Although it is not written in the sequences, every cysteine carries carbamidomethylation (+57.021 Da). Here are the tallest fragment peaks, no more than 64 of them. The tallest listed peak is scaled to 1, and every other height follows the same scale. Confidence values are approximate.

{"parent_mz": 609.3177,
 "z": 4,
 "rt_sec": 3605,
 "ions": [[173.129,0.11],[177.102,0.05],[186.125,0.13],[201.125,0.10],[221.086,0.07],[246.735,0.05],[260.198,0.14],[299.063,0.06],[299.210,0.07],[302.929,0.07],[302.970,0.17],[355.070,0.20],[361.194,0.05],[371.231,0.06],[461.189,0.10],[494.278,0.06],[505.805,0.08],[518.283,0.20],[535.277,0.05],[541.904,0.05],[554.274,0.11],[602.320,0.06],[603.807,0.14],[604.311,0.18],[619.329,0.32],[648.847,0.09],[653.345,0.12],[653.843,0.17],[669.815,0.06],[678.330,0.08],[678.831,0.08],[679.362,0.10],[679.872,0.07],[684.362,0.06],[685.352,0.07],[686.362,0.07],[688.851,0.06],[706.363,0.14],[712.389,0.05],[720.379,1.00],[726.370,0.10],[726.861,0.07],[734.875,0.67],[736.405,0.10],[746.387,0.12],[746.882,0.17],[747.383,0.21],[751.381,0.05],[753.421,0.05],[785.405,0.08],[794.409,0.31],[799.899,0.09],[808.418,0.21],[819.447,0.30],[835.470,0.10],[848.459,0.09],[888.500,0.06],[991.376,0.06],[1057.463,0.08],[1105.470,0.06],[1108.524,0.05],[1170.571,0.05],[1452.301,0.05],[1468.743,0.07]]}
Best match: LGKIVDRIDNDGDGFVTTEELK (fairly high)
Monoisotopic mass: 2433.2387 Da | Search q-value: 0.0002 | From protein: Reticulocalbin-1 (RCN1, Q15293) | Location: 84-105 | Species: Homo sapiens
Peak identities: y2+ +LK = 260.198 | y4+ +EE = 518.283 | y5+ +T = 619.329 | y6+ +T = 720.379 | y7+ +V = 819.447 | b3+ +LGK = 299.210 | b9++ = 505.805 | b12++ +NDG = 648.847 | b13++ +D = 706.363 | b14+ +G = 1468.743 | b14++ = 734.875 | y3-H2O+ = 371.231 | b15-NH3++ = 799.899 | internal-VT-CO = 173.129 | internal-GK = 186.125 | internal-VT = 201.125 | internal-TTEE = 461.189

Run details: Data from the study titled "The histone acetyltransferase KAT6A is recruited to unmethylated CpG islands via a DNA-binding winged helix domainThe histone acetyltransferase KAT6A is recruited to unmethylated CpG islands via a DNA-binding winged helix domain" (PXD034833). The sample comes from Homo sapiens. Sample details: strain: HEK293; material: cells; extract: FLAG immunoprecipitation. The sample was digested using trypsin. Instrument and fragmentation method: Q Exactive HF, HCD.